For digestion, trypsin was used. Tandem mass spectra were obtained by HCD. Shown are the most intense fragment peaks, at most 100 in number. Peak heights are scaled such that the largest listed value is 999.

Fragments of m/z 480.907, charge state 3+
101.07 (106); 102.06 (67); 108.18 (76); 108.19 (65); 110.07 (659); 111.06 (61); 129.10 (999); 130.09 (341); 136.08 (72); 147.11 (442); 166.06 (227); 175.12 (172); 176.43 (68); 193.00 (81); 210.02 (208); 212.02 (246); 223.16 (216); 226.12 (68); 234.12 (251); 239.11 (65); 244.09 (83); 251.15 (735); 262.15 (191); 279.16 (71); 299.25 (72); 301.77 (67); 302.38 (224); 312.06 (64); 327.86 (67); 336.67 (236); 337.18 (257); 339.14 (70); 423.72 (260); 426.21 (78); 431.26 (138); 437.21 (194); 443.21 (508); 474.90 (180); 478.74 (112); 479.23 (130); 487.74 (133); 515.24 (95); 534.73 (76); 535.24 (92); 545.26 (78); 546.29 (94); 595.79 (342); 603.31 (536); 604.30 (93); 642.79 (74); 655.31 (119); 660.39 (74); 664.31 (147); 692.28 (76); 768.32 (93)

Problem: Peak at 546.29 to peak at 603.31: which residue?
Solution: The two peaks differ by 57.02; this matches glycine (G), residue mass 57.02.

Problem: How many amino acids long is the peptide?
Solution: 13 amino acid residues.

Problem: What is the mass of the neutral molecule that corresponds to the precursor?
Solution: First m/z − 1.00728, then × 3: 1439.699 Da.

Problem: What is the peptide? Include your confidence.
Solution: LHTDQDKGDGNLK
Est. probability: 0.99

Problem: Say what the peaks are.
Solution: y1 147.11; y4 431.26; y5 546.29; y6 603.31; y8^2 423.72; y9^2 487.74; y10^2 545.26; y11^2 595.79; y12^2 664.31; y12^3 443.21; b2 251.15; y1-H2O 129.10; y1-NH3 130.09; y9-H2O^2 478.74; y9-NH3^2 479.23; y12-H2O^2 655.31; a2 223.16; p-H2O^3 474.90; internal HT 239.11; internal DQ 244.09; Imm-Q 101.07; Imm-H 110.07; y6 iso1 604.30